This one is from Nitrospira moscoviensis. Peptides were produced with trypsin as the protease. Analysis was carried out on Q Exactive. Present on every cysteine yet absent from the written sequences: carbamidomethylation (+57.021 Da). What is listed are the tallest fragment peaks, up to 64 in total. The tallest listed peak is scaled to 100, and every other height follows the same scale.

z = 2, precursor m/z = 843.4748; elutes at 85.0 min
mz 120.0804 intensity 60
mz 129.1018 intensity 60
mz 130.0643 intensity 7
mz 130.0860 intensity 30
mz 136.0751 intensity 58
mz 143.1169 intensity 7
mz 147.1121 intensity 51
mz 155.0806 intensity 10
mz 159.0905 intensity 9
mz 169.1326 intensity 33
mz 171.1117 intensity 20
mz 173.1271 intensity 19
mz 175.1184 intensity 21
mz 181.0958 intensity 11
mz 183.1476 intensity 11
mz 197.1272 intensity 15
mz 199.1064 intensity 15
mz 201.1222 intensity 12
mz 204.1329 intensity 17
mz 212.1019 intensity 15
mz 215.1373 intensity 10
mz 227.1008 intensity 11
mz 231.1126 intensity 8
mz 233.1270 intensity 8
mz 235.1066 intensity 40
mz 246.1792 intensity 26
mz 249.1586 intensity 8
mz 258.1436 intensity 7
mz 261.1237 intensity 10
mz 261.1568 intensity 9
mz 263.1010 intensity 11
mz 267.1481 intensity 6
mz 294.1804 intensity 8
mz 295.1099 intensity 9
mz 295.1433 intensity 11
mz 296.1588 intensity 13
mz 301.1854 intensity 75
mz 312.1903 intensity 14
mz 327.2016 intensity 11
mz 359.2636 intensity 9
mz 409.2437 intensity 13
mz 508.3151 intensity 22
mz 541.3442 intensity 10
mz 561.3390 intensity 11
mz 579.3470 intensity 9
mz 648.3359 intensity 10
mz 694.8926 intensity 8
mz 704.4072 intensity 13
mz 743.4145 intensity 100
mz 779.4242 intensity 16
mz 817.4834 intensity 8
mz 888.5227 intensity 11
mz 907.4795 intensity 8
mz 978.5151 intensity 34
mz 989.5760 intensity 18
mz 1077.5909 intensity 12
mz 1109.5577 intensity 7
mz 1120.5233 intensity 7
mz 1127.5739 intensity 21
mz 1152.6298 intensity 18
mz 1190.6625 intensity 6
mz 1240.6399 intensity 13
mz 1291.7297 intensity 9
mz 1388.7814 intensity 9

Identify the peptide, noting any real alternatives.
TVPPTLVAQGFSEIVK
Probability correct: 99%
Other possibilities: none in contention

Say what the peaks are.
147.1121 (y1); 246.1792 (y2); 359.2636 (y3); 779.4242 (y7); 907.4795 (y8); 978.5151 (y9); 1077.5909 (y10); 1190.6625 (y11); 1291.7297 (y12); 1388.7814 (y13); 694.8926 (y13²⁺); 743.4145 (y14²⁺); 201.1222 (b2); 129.1018 (y1-H2O); 130.0860 (y1-NH3); 704.4072 (y6-H2O); 173.1271 (a2); 294.1804 (internal-VPP); 296.1588 (internal-PPT); 312.1903 (internal-PTL); 409.2437 (internal-PPTL); 579.3470 (internal-PPTLVA); 120.0804 (Imm-F)